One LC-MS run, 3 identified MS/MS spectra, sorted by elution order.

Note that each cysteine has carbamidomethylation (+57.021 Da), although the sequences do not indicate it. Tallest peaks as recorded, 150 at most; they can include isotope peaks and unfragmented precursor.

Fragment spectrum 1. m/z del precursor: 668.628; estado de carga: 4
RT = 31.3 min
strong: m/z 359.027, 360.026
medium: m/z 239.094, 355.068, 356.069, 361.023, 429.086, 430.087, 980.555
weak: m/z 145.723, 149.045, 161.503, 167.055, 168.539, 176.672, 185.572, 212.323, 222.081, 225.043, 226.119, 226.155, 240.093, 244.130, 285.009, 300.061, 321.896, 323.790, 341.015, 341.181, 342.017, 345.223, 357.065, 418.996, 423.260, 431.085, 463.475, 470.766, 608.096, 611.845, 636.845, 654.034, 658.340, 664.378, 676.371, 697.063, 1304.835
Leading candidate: KDPDKKPSVNVIQGPKPGKPTDLGR (confidence 90%)
Intensity explained: 19%
Backbone bonds with an ion: 7 of 24
What each peak is: b2-H2O (226.119), b2 (244.130), b3 (341.181), y3 (345.223), y9^2 (470.766), y12^2 (611.845), y19^3 (654.034), y6 (658.340), precursor-NH3^4 (664.378), y19^2 (980.555)

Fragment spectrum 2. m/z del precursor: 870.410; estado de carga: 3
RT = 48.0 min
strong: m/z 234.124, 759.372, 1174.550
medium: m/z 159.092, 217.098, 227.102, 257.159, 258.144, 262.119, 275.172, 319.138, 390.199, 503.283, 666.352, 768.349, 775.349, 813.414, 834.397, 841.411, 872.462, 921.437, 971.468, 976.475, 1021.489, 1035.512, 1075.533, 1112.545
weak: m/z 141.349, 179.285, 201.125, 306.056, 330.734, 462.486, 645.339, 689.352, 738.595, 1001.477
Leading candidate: NFGSYVTHETNHFVYFYLDQK (confidence 99%)
Intensity explained: 52%
Backbone bonds with an ion: 10 of 20
What each peak is: internal-VT (201.125), a2 (234.124), y2-H2O (257.159), y2-NH3 (258.144), b2 (262.119), y2 (275.172), b3 (319.138), y3 (390.199), y4 (503.283), y5 (666.352), y6 (813.414), y15^2 (971.468), y7 (976.475), y8 (1075.533), y19^2 (1174.550)

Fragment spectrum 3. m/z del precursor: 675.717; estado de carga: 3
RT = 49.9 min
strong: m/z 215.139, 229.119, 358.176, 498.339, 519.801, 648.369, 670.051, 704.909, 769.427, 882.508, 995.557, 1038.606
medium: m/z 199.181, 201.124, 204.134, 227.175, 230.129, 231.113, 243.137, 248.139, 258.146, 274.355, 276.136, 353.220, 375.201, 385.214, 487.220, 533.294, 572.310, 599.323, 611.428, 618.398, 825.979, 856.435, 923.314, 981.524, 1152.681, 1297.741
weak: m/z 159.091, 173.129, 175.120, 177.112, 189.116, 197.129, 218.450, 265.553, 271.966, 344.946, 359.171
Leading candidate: QFVEILGSLGVIHVETVGK (confidence 99%)
Intensity explained: 68%
Backbone bonds with an ion: 9 of 18
What each peak is: internal-SL-CO (173.129), internal-IL-CO (199.181), internal-SL (201.124), y2 (204.134), internal-EI-CO (215.139), internal-IL (227.175), internal-VE (229.119), internal-EI (243.137), a2 (248.139), y5-H2O^2 (258.146), b2 (276.136), b3-NH3 (358.176), b3 (375.201), y7^2 (385.214), b4-NH3 (487.220), y10^2 (519.801), y5 (533.294), b5-H2O (599.323), y13^2 (648.369), precursor-NH3^3 (670.051), y14^2 (704.909), y7 (769.427), y16^2 (825.979), y8 (882.508), y10 (1038.606)

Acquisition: The sample analysed here came from Arabidopsis thaliana. Digestion enzyme: trypsin.